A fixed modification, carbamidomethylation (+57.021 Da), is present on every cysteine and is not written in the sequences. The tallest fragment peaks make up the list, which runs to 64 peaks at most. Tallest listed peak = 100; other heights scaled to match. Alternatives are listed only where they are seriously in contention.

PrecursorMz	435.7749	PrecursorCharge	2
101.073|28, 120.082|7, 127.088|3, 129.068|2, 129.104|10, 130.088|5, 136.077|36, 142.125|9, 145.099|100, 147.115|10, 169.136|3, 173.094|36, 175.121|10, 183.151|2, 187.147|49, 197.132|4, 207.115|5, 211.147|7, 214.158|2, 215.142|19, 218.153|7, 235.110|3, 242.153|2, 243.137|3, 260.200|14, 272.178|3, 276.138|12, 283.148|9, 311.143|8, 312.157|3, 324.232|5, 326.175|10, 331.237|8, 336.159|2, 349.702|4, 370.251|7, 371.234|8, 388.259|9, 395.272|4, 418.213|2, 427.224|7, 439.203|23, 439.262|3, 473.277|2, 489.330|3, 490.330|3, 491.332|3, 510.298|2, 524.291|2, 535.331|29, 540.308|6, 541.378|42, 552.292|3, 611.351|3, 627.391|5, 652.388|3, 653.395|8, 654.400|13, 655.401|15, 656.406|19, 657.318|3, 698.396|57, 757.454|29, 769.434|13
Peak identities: {"y1+": 147.115, "y2+": 218.153, "y3+": 331.237, "y5+": 541.378, "y6+": 656.406, "y7+": 757.454, "b2+": 215.142, "b4+": 427.224, "b5+": 540.308, "b6+": 653.395, "y1-H2O+": 129.104, "y1-NH3+": 130.088, "b2-H2O+": 197.132, "b3-H2O+": 312.157, "a2+": 187.147, "int. PLI": 324.232, "int. DPL": 326.175, "int. PLIA": 395.272, "int. DPLI": 439.262}
Best match: ITDPLIAK
Probability: 99%
Formula: C40H71N9O12; Intensity explained: 32%; Backbone bonds with an ion: 7 of 7; From protein: Arginine--tRNA ligase (argS, A0AAW9K761); Position in protein: 65-72; Species: Carnobacterium maltaromaticum; Precursor neutral mass: 869.535 Da
Apparently also in the isolation window: TAYFQIK, charge 2, m/z 435.75; its peaks: b2+ 173.094, y2+ 260.200, b3+ 336.159, y3+ 388.259, y4+ 535.331, y5+ 698.396, y6+ 769.434

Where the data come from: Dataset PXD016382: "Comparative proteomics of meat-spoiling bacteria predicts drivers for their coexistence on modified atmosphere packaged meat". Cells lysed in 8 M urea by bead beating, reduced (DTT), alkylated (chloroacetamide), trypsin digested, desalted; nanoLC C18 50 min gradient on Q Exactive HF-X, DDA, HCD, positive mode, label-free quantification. Digestion was done with trypsin. The measurements used Q Exactive HF-X as the mass spectrometer and HCD for fragmentation.